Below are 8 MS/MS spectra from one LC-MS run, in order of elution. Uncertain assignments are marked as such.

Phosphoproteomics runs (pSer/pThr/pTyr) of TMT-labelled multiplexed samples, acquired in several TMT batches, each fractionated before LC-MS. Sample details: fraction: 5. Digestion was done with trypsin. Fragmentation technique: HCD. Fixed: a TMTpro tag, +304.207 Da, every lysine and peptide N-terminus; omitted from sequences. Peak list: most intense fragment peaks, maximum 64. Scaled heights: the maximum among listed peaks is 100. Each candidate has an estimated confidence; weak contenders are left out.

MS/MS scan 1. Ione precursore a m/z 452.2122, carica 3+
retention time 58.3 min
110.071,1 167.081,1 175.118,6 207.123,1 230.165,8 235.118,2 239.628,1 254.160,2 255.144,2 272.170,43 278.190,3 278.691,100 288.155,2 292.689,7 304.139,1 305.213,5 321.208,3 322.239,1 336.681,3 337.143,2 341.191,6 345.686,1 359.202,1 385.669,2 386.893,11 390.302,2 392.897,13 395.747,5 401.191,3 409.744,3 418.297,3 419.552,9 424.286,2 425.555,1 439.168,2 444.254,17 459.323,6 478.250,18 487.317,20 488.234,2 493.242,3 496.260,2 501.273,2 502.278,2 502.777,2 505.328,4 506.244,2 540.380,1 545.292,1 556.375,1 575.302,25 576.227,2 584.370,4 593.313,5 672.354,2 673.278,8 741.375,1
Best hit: LS[+79.9663]PPHS[+79.9663]PR (99%)
Calculated mass: 1353.6168 Da
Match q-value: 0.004
Peak assignments: y1 175.118 | y2 272.170 | y3 439.168 | y4 576.227 | y5 673.278 | y5^2 337.143 | y6^2 385.669 | b1 418.297 | y2-H2O 254.160 | y2-NH3 255.144 | y3-H3PO4 341.191 | y4-H3PO4 478.250 | y4-H3PO4^2 239.628 | y5-H3PO4 575.302 | y5-H3PO4^2 288.155 | y6-H3PO4 672.354 | y6-H3PO4^2 336.681 | b2-H3PO4 487.317 | b3-H3PO4 584.370 | b5-H3PO4^2 409.744 | b6-H3PO4^2 493.242 | a1 390.302 | precursor-H3PO4^3 419.552 | PH-CO internal 207.123 | PH internal 235.118 | imm. H 110.071 | intact tag 305.213

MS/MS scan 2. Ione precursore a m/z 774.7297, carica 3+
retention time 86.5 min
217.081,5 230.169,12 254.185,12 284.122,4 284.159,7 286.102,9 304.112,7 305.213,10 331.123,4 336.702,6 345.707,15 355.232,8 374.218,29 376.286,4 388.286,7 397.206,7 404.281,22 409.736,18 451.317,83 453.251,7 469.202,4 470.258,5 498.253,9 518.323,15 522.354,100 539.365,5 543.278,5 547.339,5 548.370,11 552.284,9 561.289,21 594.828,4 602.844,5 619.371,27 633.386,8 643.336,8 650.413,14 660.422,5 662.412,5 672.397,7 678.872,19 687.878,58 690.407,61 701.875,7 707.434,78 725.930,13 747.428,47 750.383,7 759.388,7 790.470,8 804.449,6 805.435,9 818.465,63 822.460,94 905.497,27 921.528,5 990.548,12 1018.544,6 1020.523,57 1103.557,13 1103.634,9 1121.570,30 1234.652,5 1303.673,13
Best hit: VNTAGASDTLS[+79.9663]VN[+0.9840]GQAK (90%)
Calculated mass: 2321.1761 Da
Peak assignments: y1 451.317 | y2 522.354 | y3 650.413 | y4 707.434 | y5 822.460 | y6 921.528 | b1 404.281 | b2 518.323 | b3 619.371 | b4 690.407 | b5 747.428 | b6 818.465 | b7 905.497 | b8 1020.523 | b9 1121.570 | b10 1234.652 | y3-NH3 633.386 | y4-NH3^2 345.707 | y5-NH3 805.435 | y7-H3PO4 990.548 | y8-H3PO4 1103.634 | y9-H3PO4^2 602.844 | b4-H2O 672.397 | b9-H2O 1103.557 | b11-H3PO4 1303.673 | a1 376.286 | a4 662.412 | a6 790.470 | DT internal 217.081 | SDT-H2O internal 286.102 | SDT internal 304.112 | GASD internal 331.123 | intact tag 305.213

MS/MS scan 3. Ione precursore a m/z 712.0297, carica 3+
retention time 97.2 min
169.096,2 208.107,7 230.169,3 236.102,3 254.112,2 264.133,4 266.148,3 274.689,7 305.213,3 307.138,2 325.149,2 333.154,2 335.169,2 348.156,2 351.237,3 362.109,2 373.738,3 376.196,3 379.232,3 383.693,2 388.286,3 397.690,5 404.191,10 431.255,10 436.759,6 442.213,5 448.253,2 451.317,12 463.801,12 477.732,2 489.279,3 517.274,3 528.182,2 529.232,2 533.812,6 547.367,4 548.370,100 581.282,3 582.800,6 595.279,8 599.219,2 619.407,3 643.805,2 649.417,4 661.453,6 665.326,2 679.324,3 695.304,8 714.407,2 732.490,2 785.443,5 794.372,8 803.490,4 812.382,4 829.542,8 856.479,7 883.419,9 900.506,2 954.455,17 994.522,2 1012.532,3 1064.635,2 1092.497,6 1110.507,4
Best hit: GS[+79.9663]PSVAASS[+79.9663]PPAIPK (85%); else GS[+79.9663]PSVAAS[+79.9663]SPPAIPK (15%)
The site of the modification is ambiguous.
Calculated mass: 2133.0769 Da
Peak assignments under the best match: y1 451.317 | y2 548.370 | y2^2 274.689 | y3 661.453 | y4 732.490 | y5 829.542 | y6^2 463.801 | b2 529.232 | b5 812.382 | b6 883.419 | b7 954.455 | b2-H3PO4 431.255 | b4-H2O 695.304 | b5-H3PO4 714.407 | b5-H2O 794.372 | b6-H3PO4 785.443 | b7-H3PO4 856.479 | b9-H3PO4 1110.507 | PA internal 169.096 | PPA internal 266.148 | S[+79.9663]PP internal 362.109 | PPAI internal 379.232 | intact tag 305.213

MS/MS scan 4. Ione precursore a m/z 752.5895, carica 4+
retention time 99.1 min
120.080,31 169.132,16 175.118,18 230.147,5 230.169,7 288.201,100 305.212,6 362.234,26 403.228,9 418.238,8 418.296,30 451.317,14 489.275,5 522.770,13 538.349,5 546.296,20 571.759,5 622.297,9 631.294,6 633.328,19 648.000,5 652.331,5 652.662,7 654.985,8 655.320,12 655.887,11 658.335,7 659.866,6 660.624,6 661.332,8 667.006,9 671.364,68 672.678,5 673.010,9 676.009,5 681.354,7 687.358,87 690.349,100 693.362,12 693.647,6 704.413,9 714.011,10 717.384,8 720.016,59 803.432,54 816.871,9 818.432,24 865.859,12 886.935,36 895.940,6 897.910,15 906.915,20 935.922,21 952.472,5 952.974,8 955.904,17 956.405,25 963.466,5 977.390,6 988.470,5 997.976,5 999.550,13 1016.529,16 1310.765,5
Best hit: GPPDFS[+79.9663]SDEEREPT[+79.9663]PVLGSGASVGR (50%); else GPPDFSS[+79.9663]DEEREPT[+79.9663]PVLGSGASVGR (45%)
The site of the modification is ambiguous.
Peak assignments under the best match: y1 175.118 | y4 418.238 | y5 489.275 | y6 546.296 | y7 633.328 | y8 690.349 | y9 803.432 | y11 999.550 | b1 362.234 | b4 671.364 | b5 818.432 | b12^2 865.859 | b12-H3PO4^2 816.871 | b14-H3PO4^2 955.904 | imm. F 120.080 | intact tag 305.212 | b14-H3PO4^2 isotope 956.405

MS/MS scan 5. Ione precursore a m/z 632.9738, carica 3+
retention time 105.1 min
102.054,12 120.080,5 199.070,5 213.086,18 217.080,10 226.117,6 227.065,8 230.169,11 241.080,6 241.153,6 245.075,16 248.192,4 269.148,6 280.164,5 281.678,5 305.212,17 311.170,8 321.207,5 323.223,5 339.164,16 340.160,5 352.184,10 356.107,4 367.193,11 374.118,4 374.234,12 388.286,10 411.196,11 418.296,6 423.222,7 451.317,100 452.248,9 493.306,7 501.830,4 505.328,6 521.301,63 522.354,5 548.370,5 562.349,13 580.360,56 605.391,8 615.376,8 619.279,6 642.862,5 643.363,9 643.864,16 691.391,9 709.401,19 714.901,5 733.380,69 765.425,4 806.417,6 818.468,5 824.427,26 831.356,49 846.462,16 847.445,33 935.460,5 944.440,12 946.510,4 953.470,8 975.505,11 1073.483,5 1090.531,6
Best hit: S[+79.9663]FPDIEDEEK (99%)
Calculated mass: 1895.9051 Da
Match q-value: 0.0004
Peak assignments: y1 451.317 | y2 580.360 | y3 709.401 | y4 824.427 | y5 953.470 | b2 619.279 | b4 831.356 | b5 944.440 | b6 1073.483 | y2-H2O 562.349 | y2-H2O^2 281.678 | y3-H2O 691.391 | y4-H2O 806.417 | y5-H2O 935.460 | b2-H3PO4 521.301 | b4-H3PO4 733.380 | b5-H3PO4 846.462 | b6-H3PO4 975.505 | b7-H3PO4 1090.531 | PD internal 213.086 | ED-CO internal 217.080 | ED-H2O internal 227.065 | ED internal 245.075 | EDE-H2O internal 356.107 | EDE internal 374.118 | imm. E 102.054 | imm. F 120.080 | intact tag 305.212

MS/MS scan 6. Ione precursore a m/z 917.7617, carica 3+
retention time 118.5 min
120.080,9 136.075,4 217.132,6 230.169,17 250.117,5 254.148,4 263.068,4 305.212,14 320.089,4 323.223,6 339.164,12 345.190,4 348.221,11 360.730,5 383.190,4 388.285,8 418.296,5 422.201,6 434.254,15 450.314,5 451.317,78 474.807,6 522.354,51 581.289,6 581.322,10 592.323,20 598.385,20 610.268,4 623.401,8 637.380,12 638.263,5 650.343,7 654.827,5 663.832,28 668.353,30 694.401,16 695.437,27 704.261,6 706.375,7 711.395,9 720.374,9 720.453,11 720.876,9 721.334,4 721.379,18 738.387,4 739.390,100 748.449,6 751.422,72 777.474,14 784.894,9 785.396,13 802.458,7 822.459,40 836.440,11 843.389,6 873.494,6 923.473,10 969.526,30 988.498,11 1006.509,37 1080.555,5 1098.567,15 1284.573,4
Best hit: EFSAPST[+79.9663]PT[+79.9663]GTLEFAGGDAK (60%); else EFSAPST[+79.9663]PTGT[+79.9663]LEFAGGDAK (30%)
The site of the modification is ambiguous.
Peak assignments under the best match: y1 451.317 | y2 522.354 | y3 637.380 | y4 694.401 | y5 751.422 | y6 822.459 | y7 969.526 | y8 1098.567 | b1 434.254 | b2 581.322 | b3 668.353 | b4 739.390 | b5 836.440 | b6 923.473 | y8-H2O 1080.555 | b3-H2O 650.343 | b4-H2O 721.379 | b7-H3PO4 1006.509 | b9-H3PO4 1284.573 | a4 711.395 | imm. F 120.080 | intact tag 305.212

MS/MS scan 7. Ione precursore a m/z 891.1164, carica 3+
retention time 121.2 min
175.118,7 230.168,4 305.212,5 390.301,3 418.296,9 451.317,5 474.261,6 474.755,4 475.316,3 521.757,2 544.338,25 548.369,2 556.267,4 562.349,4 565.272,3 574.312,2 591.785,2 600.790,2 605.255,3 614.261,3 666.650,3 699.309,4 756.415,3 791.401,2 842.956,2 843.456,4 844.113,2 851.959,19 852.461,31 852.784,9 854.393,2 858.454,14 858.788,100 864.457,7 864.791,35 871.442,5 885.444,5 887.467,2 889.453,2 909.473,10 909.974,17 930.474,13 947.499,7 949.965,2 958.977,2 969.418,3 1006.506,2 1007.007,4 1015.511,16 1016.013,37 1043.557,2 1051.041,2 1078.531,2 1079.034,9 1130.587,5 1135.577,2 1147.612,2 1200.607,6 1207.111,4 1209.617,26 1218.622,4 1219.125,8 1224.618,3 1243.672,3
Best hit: LGS[+79.9663]PDDGNSALLSLPGYRPTTR (90%)
Calculated mass: 2670.3339 Da
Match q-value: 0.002
Peak assignments: y1 175.118 | y4 474.261 | y8 947.499 | y10 1147.612 | y10^2 574.312 | y16^2 851.959 | y17^2 909.473 | y19^2 1015.511 | b1 418.296 | b2 475.316 | b5 854.393 | b6 969.418 | y8-NH3 930.474 | y9-NH3 1043.557 | y10-NH3 1130.587 | y11-NH3 1243.672 | y16-H2O^2 842.956 | y19-H2O^2 1006.506 | y19-NH3^2 1007.007 | y21-H3PO4^2 1078.531 | b3-H3PO4 544.338 | b5-H3PO4 756.415 | b6-H3PO4 871.442 | a1 390.301 | precursor-H3PO4^3 858.454 | precursor-NH3^3 885.444 | intact tag 305.212 | y16-H2O^2 isotope 843.456 | y16^2 isotope 852.461 | y17^2 isotope 909.974 | y19^2 isotope 1016.013

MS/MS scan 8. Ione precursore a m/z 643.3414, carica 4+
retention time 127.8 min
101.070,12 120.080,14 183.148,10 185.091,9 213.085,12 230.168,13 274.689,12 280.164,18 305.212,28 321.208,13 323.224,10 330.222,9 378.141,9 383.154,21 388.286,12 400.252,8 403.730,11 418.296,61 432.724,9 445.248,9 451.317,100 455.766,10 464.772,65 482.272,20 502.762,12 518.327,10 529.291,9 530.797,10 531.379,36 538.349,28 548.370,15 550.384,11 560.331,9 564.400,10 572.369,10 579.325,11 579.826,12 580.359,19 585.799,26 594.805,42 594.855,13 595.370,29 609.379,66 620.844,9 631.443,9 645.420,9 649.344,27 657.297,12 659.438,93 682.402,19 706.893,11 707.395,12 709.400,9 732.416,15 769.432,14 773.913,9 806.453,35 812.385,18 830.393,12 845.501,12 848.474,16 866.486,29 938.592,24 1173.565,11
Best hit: LLQPLS[+79.9663]PVT[+79.9663]PPPPSSGSK (95%)
Calculated mass: 2569.3455 Da
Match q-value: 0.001
Peak assignments: y1 451.317 | y2 538.349 | y3 595.370 | y4 682.402 | y5 769.432 | y6 866.486 | y7^2 482.272 | y8^2 530.797 | y9^2 579.325 | b1 418.296 | b2 531.379 | b3 659.438 | y6-H2O 848.474 | y10-H3PO4^2 620.844 | b6-H3PO4 938.592 | a3 631.443 | PLS[+79.9663] internal 378.141 | imm. Q 101.070 | intact tag 305.212 | y9^2 isotope 579.826